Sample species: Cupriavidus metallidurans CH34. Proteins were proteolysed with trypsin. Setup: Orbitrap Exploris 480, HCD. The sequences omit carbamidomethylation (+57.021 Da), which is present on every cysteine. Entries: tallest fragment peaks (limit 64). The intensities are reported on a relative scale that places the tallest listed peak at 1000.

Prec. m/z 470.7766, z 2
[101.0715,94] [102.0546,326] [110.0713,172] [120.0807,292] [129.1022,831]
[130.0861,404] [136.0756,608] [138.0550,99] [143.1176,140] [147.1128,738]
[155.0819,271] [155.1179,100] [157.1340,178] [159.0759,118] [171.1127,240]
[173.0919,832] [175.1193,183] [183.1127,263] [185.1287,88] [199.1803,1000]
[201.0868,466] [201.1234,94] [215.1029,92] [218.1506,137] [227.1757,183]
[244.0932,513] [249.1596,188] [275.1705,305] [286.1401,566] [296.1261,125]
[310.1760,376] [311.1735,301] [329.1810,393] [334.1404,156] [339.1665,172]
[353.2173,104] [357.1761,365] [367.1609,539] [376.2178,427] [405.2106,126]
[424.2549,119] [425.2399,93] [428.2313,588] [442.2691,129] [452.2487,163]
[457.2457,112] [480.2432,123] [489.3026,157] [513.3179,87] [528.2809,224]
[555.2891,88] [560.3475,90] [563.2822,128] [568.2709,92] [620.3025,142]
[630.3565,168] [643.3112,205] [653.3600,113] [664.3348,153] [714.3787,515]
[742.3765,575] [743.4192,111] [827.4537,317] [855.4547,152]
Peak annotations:
147.1128  y1
218.1506  y2
275.1705  y3
376.2178  y4
489.3026  y5
560.3475  y6
329.1810  y7 2+
714.3787  y8
827.4537  y9
227.1757  b2
452.2487  b5
129.1022  y1-H2O
130.0861  y1-NH3
201.1234  y2-NH3
199.1803  a2
424.2549  a5
339.1665  int. IGD(-h2o)A
Leading candidate: IIGD(-h2o)AITGAK
Posterior probability: 0.85
Modifications: dehydration on D4
Molecular formula: C42H73N11O13
Calculated mass: 939.5389 Da
Error: -0.3 ppm
Intensity explained: 35%
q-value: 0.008
Protein: Leucine/isoleucine/valine transporter subunit, periplasmic-binding component of ABC superfamily (livK1, Q1LKG9)
Protein positions: 315-324
Organism: Cupriavidus metallidurans
Precursor neutral mass: 939.539 Da